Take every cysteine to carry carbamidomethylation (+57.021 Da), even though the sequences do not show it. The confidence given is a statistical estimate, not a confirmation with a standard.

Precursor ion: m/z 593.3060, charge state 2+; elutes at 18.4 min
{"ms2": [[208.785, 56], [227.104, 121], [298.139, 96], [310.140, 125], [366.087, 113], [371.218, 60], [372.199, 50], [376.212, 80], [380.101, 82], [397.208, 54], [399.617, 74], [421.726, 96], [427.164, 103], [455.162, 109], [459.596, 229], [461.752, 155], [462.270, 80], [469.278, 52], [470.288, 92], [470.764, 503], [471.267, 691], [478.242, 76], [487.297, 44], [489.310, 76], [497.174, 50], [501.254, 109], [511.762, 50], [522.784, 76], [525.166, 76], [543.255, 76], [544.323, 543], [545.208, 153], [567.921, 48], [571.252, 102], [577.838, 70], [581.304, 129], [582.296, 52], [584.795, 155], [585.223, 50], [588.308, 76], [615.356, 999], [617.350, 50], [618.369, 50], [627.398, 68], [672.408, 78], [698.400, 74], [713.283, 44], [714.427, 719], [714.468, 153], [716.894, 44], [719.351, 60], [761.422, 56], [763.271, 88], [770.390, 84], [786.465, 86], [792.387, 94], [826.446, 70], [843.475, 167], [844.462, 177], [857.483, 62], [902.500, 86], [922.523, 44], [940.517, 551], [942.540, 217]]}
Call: MNPEVAGQLAR
Confidence: 0.99
Molecular formula: C49H84N16O16S | Calculated mass: 1184.5972 Da | Share of listed intensity explained: 48% | Bonds covered: 6 of 10
Interpreted peaks: 487.30 (y4), 544.32 (y5), 615.36 (y6), 714.43 (y7), 843.48 (y8), 940.52 (y9), 470.76 (y9(2+)), 571.25 (b5), 826.45 (y8-NH3), 922.52 (y9-H2O), 461.75 (y9-H2O(2+)), 455.16 (b4-NH3), 543.26 (a5), 584.80 (precursor-NH3(2+)), 227.10 (internal PE), 397.21 (internal PEVA)

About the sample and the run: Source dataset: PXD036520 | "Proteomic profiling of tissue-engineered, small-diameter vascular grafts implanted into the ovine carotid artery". The sample originates from Ovis aries. Cleavage enzyme: trypsin. Data acquired on timsTOF Pro.